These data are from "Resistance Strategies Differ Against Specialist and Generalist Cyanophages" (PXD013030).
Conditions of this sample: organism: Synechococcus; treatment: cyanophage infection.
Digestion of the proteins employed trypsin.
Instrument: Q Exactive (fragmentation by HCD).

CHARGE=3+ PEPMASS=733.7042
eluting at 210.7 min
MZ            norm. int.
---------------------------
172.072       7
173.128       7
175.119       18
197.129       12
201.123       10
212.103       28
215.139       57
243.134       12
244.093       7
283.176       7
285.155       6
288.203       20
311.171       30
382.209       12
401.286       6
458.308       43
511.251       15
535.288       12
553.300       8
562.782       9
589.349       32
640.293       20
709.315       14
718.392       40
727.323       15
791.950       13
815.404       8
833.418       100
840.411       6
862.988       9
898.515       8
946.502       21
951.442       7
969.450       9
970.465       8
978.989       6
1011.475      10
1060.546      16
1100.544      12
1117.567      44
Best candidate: EIPNVAEESLGNLDEMGIIR (confident, 99%)
Modified residues: none
Chemical formula: C93H155N25O34S
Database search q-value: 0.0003
Neutral mass: 2198.091 Da
What each peak is: 833.418 y7, 215.139 a2, 1117.567 y10, 458.308 y4, 718.392 y6, 589.349 y5, 311.171 int(PNV), 212.103 int(PN), 946.502 y8, 640.293 int(PNVAEE), 288.203 y2, 175.119 y1, 1060.546 y9, 511.251 int(PNVAE), 382.209 int(PNVA), 1100.544 y10-NH3, 243.134 b2, 535.288 b5-H2O, 201.123 int(SL), 969.450 b9, 553.300 b5, 970.465 b9 iso1, 815.404 y7-H2O, 172.072 int(GN), 173.128 int(SL-CO), 951.442 b9-H2O, 401.286 y3, 978.989 y18^2, 285.155 int(NVA)